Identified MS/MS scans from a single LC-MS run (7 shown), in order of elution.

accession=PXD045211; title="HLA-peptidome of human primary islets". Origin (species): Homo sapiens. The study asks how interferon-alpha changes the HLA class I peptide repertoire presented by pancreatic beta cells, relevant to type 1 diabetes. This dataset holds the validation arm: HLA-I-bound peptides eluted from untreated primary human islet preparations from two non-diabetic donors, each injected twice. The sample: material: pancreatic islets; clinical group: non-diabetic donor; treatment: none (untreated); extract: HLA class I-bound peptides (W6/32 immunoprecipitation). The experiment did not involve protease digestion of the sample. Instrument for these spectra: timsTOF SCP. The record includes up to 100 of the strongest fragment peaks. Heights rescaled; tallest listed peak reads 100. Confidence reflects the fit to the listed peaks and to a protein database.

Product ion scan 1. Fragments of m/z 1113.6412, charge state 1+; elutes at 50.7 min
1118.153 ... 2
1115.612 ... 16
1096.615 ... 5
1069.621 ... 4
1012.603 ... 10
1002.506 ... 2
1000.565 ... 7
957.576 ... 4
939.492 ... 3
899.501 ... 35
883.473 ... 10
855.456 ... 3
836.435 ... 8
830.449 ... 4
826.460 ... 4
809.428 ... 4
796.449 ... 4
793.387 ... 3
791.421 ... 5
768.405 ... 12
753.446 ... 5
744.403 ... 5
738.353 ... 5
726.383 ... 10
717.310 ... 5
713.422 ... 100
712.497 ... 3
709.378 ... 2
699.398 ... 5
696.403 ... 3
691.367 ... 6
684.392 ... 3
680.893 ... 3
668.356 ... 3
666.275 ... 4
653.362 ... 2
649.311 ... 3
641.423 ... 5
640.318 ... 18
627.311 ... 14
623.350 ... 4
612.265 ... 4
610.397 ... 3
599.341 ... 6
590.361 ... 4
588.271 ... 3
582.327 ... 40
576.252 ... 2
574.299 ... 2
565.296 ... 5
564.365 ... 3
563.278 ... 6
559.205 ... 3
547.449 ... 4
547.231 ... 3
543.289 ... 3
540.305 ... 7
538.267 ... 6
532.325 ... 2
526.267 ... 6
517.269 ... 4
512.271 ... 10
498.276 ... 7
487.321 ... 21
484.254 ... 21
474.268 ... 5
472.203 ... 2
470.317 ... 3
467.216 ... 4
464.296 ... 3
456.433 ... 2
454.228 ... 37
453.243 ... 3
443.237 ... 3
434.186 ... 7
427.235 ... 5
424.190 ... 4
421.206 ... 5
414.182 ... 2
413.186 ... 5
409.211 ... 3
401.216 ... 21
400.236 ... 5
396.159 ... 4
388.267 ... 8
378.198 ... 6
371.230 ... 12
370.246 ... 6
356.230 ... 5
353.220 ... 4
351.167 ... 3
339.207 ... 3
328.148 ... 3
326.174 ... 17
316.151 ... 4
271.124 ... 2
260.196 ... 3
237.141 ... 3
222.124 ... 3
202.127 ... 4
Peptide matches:
1) TLWPEVQKL, 99%
Peaks accounted for: 260.196 is y2; 326.174 is internal-PEV; 356.230 is internal-VQK; 370.246 is y3-H2O; 388.267 is y3; 401.216 is b3; 413.186 is internal-WPE; 414.182 is internal-WPE iso1; 454.228 is internal-PEVQ; 487.321 is y4; 498.276 is b4; 526.267 is internal-LWPE; 582.327 is internal-PEVQK; 599.341 is y5-NH3; 627.311 is b5; 696.403 is y6-NH3; 713.422 is y6; 726.383 is b6; 836.435 is b7-H2O; 899.501 is y7; 1012.603 is y8; 1096.615 is parent-NH3

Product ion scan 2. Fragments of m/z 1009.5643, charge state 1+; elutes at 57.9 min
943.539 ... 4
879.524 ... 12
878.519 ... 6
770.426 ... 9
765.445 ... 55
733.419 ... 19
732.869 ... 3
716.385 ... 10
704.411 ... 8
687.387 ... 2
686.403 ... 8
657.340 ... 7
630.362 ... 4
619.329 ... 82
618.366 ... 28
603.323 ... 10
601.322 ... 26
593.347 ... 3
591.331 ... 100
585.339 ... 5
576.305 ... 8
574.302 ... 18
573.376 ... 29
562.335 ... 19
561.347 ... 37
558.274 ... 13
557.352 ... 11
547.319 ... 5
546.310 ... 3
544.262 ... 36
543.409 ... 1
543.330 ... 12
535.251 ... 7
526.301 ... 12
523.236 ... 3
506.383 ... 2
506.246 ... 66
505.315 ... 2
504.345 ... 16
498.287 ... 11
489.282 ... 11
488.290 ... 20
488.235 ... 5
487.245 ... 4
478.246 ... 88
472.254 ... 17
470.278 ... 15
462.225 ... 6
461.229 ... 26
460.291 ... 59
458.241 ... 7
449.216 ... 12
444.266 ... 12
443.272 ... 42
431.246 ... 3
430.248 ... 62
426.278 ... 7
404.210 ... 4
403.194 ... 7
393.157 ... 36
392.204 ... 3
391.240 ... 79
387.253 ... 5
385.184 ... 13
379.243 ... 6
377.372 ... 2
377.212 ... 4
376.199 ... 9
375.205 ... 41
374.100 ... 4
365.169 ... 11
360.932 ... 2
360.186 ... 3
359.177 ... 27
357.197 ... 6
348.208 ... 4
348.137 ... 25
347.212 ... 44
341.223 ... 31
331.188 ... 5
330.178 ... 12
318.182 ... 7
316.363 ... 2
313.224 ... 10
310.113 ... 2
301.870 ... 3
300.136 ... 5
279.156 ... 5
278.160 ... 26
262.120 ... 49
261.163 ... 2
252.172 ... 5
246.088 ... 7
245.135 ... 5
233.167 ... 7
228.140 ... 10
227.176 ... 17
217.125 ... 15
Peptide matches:
1) MLFGGILMK, 99%
Peaks accounted for: 228.140 is internal-GGI; 245.135 is b2; 262.120 is internal-FGG; 278.160 is y2; 318.182 is internal-LFG; 341.223 is internal-GGIL; 375.205 is internal-LFGG; 391.240 is y3; 392.204 is b3; 449.216 is b4; 478.246 is a5; 488.235 is b5-H2O; 506.246 is b5; 561.347 is y5; 591.331 is a6; 601.322 is b6-H2O; 618.366 is y6; 619.329 is b6; 765.445 is y7; 878.519 is y8

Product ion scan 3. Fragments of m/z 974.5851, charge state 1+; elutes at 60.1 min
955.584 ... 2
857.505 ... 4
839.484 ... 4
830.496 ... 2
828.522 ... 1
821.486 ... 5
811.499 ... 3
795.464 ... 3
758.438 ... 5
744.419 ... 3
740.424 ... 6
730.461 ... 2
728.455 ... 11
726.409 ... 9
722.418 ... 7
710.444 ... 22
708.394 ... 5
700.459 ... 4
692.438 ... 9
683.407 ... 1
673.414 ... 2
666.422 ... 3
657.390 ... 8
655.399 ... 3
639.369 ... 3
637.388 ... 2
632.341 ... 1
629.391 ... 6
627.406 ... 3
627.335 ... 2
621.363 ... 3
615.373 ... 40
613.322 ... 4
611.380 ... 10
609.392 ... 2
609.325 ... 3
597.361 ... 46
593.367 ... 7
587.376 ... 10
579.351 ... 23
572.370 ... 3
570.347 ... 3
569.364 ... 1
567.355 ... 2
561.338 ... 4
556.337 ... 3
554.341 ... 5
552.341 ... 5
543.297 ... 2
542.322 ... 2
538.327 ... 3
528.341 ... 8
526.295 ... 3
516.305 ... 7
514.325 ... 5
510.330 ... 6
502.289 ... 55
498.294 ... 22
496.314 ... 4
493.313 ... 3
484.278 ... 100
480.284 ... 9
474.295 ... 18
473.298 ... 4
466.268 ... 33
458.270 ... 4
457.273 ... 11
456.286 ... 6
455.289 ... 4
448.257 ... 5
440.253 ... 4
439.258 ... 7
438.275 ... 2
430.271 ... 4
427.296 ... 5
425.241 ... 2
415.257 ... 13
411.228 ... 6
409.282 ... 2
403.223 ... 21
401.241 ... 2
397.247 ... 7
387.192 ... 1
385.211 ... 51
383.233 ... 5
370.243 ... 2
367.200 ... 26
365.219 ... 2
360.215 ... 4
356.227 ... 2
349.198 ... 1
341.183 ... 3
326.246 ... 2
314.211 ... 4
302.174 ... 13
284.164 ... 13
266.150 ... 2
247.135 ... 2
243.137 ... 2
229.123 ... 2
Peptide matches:
1) TVTTVILEV, 99%
Peaks accounted for: 229.123 is y2-H2O; 243.137 is internal-LE; 247.135 is y2; 302.174 is b3; 314.211 is internal-TVI; 326.246 is internal-VIL; 360.215 is y3; 385.211 is b4-H2O; 401.241 is internal-VTTV; 403.223 is b4; 415.257 is internal-TTVI; 427.296 is internal-TVIL; 455.289 is y4-H2O; 473.298 is y4; 474.295 is a5; 484.278 is b5-H2O; 502.289 is b5; 572.370 is y5; 587.376 is a6; 597.361 is b6-H2O; 615.373 is b6; 655.399 is y6-H2O; 673.414 is y6; 700.459 is a7; 710.444 is b7-H2O; 728.455 is b7; 839.484 is b8-H2O; 857.505 is b8

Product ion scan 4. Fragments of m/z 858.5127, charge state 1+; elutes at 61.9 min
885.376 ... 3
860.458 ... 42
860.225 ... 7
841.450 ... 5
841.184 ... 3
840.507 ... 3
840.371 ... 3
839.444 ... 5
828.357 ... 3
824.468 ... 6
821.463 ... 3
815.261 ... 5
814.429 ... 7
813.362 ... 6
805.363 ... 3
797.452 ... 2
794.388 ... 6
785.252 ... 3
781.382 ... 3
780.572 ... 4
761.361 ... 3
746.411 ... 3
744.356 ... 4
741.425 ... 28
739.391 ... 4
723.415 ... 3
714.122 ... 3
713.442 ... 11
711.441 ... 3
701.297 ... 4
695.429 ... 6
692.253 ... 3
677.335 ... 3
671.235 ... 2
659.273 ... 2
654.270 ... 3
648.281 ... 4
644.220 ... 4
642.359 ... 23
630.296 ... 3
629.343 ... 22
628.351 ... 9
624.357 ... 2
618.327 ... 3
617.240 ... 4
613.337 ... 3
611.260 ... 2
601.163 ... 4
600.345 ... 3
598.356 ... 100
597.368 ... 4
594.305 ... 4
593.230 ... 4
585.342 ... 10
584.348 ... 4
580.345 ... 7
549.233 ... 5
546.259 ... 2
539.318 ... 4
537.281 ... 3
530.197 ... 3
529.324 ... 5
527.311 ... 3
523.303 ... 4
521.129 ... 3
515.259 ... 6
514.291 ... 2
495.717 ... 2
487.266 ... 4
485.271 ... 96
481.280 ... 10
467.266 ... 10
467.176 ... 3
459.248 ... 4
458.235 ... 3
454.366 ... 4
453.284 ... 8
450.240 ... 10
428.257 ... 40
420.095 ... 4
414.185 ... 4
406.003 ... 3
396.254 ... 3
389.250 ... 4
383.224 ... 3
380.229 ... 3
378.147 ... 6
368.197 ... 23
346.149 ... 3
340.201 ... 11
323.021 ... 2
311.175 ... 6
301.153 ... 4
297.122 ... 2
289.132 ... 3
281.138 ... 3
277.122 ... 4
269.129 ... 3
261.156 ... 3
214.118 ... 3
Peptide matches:
1) FIIGPGGVV, 99%
Peaks accounted for: 214.118 is internal-GGV; 261.156 is b2; 269.129 is internal-GPGG; 311.175 is internal-PGGV; 428.257 is y5; 485.271 is y6; 585.342 is b6; 598.356 is y7; 624.357 is b7-H2O; 642.359 is b7; 711.441 is y8; 713.442 is a8; 723.415 is b8-H2O; 741.425 is b8; 840.507 is parent-H2O

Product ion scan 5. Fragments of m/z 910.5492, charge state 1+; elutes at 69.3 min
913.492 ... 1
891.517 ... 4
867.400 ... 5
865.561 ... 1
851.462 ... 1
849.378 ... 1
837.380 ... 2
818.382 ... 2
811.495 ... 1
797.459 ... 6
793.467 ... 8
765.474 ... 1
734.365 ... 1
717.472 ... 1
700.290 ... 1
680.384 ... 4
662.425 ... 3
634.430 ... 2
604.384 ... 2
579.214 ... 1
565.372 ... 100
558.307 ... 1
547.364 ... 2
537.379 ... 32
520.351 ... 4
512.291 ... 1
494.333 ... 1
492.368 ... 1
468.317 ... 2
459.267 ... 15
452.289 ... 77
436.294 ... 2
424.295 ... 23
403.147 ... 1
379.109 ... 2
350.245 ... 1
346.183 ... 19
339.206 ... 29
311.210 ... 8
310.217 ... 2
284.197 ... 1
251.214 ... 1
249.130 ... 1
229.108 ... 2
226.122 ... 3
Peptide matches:
1) LPAGILPMV, 99%
Peaks accounted for: 226.122 is internal-PAG; 249.130 is y2; 284.197 is internal-GIL; 311.210 is a4; 339.206 is b4; 346.183 is y3; 424.295 is a5; 452.289 is b5; 459.267 is y4; 537.379 is a6; 547.364 is b6-H2O; 565.372 is b6; 634.430 is a7; 662.425 is b7; 765.474 is a8; 793.467 is b8; 797.459 is y8

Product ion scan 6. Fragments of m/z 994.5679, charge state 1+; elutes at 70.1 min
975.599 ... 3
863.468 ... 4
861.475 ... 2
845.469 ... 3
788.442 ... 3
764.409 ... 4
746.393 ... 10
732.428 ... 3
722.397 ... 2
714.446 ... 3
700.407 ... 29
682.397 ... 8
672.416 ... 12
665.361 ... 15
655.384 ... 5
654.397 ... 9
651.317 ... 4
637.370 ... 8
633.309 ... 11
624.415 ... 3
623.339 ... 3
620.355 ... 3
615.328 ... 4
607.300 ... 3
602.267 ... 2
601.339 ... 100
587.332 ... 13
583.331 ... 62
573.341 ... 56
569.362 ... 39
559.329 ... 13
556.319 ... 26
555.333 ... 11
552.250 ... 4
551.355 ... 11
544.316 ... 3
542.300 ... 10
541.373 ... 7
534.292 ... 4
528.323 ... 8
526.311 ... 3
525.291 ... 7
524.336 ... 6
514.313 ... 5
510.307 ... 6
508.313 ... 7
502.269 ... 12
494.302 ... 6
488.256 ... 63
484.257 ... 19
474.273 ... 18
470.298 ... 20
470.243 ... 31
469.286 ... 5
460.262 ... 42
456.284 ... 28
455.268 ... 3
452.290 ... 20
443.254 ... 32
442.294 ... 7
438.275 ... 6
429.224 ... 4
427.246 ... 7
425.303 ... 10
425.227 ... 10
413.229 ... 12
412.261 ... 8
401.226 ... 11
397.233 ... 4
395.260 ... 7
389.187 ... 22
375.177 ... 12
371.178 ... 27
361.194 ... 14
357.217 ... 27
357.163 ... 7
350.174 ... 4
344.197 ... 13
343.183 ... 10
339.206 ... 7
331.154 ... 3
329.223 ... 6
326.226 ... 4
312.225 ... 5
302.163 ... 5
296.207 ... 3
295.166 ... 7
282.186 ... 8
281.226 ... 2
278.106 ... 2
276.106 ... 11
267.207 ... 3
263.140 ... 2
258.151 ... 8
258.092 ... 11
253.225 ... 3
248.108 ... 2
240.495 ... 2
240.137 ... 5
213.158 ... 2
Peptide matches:
1) VLMGSLVYL, 99%
Peaks accounted for: 213.158 is b2; 258.092 is internal-MGS-H2O; 276.106 is internal-MGS; 295.166 is y2; 344.197 is b3; 357.217 is internal-GSLV; 389.187 is internal-LMGS; 401.226 is b4; 460.262 is a5; 470.243 is b5-H2O; 488.256 is b5; 573.341 is a6; 583.331 is b6-H2O; 601.339 is b6; 672.416 is a7; 682.397 is b7-H2O; 700.407 is b7; 764.409 is y7-H2O; 845.469 is b8-H2O; 863.468 is b8

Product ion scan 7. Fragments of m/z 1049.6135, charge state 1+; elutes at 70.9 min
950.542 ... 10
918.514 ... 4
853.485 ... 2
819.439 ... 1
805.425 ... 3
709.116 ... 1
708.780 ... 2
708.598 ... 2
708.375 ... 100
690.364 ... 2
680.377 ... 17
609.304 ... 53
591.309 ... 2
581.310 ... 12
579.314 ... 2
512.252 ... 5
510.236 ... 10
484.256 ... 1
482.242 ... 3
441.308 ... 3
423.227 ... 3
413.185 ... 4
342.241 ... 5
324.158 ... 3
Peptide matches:
1) VPPEWVPII, 99%
Peaks accounted for: 324.158 is internal-PPE; 342.241 is y3; 413.185 is internal-PEW; 423.227 is b4; 441.308 is y4; 510.236 is internal-PPEW; 512.252 is internal-PEWV; 581.310 is a5; 609.304 is b5; 680.377 is a6; 690.364 is b6-H2O; 708.375 is b6; 805.425 is b7; 853.485 is y7; 918.514 is b8; 950.542 is y8